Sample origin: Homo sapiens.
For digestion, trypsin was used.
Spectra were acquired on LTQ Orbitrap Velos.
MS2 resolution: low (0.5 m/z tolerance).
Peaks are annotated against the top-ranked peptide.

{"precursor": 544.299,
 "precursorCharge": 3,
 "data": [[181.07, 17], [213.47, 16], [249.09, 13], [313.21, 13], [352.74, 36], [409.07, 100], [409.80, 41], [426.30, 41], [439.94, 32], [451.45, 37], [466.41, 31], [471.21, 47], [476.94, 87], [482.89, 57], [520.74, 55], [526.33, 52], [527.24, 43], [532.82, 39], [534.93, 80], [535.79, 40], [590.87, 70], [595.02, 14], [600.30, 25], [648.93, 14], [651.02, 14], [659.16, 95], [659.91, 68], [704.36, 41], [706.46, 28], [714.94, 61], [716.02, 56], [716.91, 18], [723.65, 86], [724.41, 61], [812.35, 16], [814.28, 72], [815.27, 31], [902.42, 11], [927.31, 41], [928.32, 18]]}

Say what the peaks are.
181.07,y1
313.21,y2
426.30,y3
213.47,y3 2+
704.36,y5
352.74,y5 2+
409.07,y6 2+
590.87,y9 2+
659.16,y10 2+
439.94,y10 3+
723.65,y11 2+
482.89,y11 3+
520.74,y12 3+
814.28,b7
927.31,b8
651.02,b11-H2O 2+ or y10-NH3 2+
815.27,b7 isotope
928.32,b8 isotope

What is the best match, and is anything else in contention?
ALEHFTDLYDIK[Label:2H(4)]R[Label:13C(6)]
Certainty: high, 99%
Alternatives: n/a

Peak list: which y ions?
y1, y2, y3, y5, y6, y9, y10, y11 and y12.

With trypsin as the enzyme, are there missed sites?
No missed sites.